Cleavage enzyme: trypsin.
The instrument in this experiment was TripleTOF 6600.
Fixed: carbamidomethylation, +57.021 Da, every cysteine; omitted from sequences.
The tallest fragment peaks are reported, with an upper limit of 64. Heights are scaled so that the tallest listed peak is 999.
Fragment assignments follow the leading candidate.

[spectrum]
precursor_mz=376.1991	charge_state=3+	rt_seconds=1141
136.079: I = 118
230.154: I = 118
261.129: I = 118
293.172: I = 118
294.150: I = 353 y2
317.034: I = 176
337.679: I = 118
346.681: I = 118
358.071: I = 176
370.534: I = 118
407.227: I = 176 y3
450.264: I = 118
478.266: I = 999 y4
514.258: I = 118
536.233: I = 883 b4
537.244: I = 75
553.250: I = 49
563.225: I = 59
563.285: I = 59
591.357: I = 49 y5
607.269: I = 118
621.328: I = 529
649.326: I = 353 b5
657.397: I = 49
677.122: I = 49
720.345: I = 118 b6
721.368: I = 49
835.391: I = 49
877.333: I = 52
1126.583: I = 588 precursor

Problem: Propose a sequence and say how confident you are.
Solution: YKEDIAIM(ox)K
Confidence in the match: 98%
Other candidates: none found

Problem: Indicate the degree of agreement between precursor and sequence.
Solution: The calculated m/z comes out at 376.1986, for an error of +1.3 ppm.

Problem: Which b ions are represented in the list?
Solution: b4, b5 and b6.

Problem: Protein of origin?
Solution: Non-cyanogenic beta-glucosidase (Bglc-2, Q700B1), residues 88 to 96.

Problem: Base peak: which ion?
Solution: Assignment for m/z 478.266: y4, i.e. the last 4 residues (AIMK), charge 1+.